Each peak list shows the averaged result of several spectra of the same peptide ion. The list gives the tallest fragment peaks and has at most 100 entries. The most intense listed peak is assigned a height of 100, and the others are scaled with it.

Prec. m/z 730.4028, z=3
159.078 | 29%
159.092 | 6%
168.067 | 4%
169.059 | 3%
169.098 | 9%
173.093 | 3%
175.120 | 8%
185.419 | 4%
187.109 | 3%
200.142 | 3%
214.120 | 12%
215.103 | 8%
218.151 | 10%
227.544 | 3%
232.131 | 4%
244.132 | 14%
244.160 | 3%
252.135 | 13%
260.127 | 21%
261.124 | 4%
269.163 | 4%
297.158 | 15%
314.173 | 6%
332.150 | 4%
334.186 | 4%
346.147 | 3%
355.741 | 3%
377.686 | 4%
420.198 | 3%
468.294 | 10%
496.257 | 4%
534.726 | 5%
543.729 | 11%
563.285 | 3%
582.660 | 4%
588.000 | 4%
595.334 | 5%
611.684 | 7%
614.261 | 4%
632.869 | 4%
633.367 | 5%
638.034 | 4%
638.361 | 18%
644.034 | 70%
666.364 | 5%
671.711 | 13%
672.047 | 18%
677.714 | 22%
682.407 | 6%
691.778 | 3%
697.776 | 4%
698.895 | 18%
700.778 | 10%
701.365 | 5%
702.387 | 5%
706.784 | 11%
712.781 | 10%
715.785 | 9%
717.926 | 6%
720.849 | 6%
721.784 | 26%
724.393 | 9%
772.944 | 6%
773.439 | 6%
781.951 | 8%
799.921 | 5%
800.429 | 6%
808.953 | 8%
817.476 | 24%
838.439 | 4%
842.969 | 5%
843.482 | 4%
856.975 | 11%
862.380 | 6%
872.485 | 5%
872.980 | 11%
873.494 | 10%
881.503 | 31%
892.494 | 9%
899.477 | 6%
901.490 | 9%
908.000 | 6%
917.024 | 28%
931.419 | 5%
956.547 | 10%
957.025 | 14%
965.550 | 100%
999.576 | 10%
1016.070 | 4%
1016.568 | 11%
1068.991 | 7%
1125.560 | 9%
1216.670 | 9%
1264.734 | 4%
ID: SATPAQAQAVHKFIRDHIAK
Certainty: secure, 99%
Mods: none; Molecular formula: C97H157N31O27; Share of listed intensity explained: 54%; Order not fixed by the main ion series: S1-A2, H11-K12, F13-D16, H17-I18, A19-K20
Interpreted peaks: 218.15: y2; 468.29: y4; 999.58: y8; 1264.73: y10; 632.87: y10++; 682.41: y11++; 717.93: y12++; 781.95: y13++; 817.48: y14++; 881.50: y15++; 917.02: y16++; 965.55: y17++; 644.03: y17+++; 1016.07: y18++; 677.71: y18+++; 159.08: b2; 260.13: b3; 200.14: y2-H2O; 772.94: y13-H2O++; 773.44: y13-NH3++; 808.95: y14-NH3++; 872.49: y15-H2O++; 872.98: y15-NH3++; 908.00: y16-H2O++; 956.55: y17-H2O++; 957.03: y17-NH3++; 232.13: a3; 724.39: precursor-H2O+++; 297.16: PAQ internal; 496.26: PAQAQ internal; 633.37: y10++ 13C; 873.49: y15-NH3++ 13C

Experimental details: Species of origin: Escherichia coli. Note that fragmentation was by HCD.